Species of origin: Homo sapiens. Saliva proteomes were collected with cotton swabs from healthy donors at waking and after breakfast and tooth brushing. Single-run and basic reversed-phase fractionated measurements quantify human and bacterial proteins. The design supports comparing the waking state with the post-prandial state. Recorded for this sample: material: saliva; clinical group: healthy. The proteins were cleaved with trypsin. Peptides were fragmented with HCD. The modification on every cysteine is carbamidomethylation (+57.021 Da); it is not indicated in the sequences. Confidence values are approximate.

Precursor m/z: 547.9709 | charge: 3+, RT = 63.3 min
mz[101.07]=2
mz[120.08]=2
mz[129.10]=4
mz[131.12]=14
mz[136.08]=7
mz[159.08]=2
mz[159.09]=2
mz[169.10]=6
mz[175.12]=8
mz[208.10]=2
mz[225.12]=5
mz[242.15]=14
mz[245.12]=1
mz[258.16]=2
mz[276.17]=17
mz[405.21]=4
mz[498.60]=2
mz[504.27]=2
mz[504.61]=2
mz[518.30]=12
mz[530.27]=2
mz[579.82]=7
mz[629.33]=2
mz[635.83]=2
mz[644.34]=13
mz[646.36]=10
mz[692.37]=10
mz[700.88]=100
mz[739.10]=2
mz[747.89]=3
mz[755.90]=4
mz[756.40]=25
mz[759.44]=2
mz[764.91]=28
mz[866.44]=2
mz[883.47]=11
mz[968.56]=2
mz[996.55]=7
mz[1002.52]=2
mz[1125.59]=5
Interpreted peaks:
175.12 → y1 +R
276.17 → y2 +T
405.21 → y3 +E
518.30 → y4 +L
646.36 → y5 +Q
759.44 → y6 +L
1002.52 → y8 +QN(+0.98)
579.82 → y9++ +R
644.34 → y10++ +E
700.88 → y11++ +L
764.91 → y12++ +Q
242.15 → b2 +LQ
883.47 → b7
996.55 → b8 +L
629.33 → y5-NH3
635.83 → y10-NH3++
692.37 → y11-NH3++
755.90 → y12-H2O++
756.40 → y12-NH3++
225.12 → b2-NH3
866.44 → b7-NH3
968.56 → a8
101.07 → imm Q
ID: LQLERQN(+0.98)LQLETR (60%); alternatively LQLERQ(+0.98)NLQLETR (40%)
Protein: Periplakin (PPL, O60437); Location: 1568-1580; Taxon: Homo sapiens; Measured neutral mass: 1640.891 Da